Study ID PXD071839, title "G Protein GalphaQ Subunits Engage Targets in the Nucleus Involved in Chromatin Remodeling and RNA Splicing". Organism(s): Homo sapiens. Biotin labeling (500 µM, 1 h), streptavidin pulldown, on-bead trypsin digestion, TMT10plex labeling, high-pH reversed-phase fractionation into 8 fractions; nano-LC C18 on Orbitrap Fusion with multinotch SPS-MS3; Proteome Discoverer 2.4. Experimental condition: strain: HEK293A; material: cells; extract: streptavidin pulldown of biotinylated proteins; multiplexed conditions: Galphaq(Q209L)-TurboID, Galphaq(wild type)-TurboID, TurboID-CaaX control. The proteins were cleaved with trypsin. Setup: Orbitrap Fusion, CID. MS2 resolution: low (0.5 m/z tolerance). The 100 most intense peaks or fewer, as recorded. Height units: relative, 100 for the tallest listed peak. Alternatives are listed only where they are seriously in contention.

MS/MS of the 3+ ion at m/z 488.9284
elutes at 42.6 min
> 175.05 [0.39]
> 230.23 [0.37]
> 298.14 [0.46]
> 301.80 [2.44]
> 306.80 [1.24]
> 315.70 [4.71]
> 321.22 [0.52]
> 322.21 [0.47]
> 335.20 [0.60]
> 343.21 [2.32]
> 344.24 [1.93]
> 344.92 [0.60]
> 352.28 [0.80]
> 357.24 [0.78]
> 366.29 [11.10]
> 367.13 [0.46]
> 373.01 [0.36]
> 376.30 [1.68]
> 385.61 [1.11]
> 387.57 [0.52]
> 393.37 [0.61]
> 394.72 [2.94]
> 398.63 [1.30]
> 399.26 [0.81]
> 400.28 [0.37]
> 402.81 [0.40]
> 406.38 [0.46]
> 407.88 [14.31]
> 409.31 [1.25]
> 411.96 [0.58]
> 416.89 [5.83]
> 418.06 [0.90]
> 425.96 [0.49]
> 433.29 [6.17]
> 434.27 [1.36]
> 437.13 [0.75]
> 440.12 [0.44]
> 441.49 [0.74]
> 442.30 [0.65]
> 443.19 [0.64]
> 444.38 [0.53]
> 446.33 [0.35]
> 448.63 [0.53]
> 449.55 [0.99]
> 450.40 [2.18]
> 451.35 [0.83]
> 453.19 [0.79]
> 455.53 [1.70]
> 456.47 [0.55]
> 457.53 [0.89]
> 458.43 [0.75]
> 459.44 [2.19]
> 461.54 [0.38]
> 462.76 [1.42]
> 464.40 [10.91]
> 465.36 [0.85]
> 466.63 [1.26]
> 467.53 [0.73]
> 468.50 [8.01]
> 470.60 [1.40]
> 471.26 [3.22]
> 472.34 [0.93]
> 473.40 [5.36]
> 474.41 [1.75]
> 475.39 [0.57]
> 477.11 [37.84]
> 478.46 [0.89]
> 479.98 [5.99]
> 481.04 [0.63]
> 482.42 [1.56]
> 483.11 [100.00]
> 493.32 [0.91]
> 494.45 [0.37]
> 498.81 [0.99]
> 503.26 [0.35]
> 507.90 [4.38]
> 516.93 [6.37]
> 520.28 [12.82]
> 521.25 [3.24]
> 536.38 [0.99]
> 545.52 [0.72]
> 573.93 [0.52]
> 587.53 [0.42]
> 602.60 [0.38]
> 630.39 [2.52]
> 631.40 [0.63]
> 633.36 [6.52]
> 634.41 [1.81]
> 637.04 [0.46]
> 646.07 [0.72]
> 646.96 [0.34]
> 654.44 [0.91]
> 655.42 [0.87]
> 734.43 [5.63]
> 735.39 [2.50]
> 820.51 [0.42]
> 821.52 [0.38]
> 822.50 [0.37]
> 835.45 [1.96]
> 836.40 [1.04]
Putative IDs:
  [TMTpro]-TSHTTISGGGSR (confidence 0.99)
Chemical formula: C53[13C]7H102N18[15N]2O22
Calculated mass: 1463.7653 Da
Precursor mass error: -1.3 ppm
Share of listed intensity explained: 62%
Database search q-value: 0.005
Protein: Keratin, type II cytoskeletal 1 (KRT1, P04264)
Location: 507-518
Neutral mass: 1463.763 Da
Residues whose order the peaks leave open: T1-H3, G8-R12
Ions assigned:
| m/z | ion |
|---|---|
| 315.70 | b3 2+ |
| 366.29 | b4 2+ |
| 407.88 | b5-H2O 2+ |
| 416.89 | b5 2+ |
| 433.29 | y5 |
| 434.27 | y5 13C |
| 464.40 | b6-H2O 2+ |
| 473.40 | b6 2+ |
| 483.11 | p-H2O 3+ |
| 507.90 | b7-H2O 2+ |
| 516.93 | b7 2+ |
| 520.28 | y6 |
| 630.39 | b3 |
| 631.40 | b3 13C |
| 633.36 | y7 |
| 634.41 | y7 13C |
| 734.43 | y8 |
| 735.39 | y8 13C |